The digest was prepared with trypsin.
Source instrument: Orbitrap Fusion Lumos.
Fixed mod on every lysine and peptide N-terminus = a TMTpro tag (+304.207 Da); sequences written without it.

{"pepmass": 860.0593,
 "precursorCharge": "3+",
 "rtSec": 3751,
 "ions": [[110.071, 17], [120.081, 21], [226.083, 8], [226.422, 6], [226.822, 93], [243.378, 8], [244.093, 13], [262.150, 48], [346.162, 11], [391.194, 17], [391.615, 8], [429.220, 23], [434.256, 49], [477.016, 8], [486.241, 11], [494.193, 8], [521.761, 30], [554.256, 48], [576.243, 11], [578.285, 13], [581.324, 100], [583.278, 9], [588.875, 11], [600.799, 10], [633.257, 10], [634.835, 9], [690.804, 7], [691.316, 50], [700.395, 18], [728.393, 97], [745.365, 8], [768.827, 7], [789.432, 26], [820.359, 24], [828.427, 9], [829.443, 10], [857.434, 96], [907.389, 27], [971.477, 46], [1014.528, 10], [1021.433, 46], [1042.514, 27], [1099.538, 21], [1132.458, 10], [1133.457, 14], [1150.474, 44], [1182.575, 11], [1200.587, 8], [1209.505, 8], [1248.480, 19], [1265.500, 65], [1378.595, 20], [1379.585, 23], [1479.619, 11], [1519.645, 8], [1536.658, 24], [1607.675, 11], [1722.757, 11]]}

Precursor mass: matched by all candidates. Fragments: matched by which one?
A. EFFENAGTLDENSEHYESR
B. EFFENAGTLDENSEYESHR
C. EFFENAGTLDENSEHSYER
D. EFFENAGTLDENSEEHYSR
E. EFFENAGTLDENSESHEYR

The answer is A.

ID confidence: 99%
Fragment assignments: 581.32 [b2]; 728.39 [b3]; 857.43 [b4]; 1265.50 [y10]; 691.32 [y5]; 434.26 [b1]; 262.15 [y2]; 554.26 [y4]; 1021.43 [y8]; 971.48 [b5]; 1150.47 [y9]; 1042.51 [b6]; 907.39 [y7]; 1536.66 [y13]; 820.36 [y6]; 120.08 [Imm-F]; 1099.54 [b7]; 1378.60 [y11]; 1248.48 [y10-NH3]; 700.40 [a3]; 110.07 [Imm-H]; 391.19 [y3]; 1133.46 [y9-NH3]; 244.09 [int EN]; 346.16 [y5 2+]; 1182.58 [b8-H2O]; 1607.68 [y14]; 1479.62 [y12]; 829.44 [a4]; 633.26 [y10 2+]; 1132.46 [y9-H2O]; 1200.59 [b8]; 226.08 [int EN-H2O]; 768.83 [y13 2+]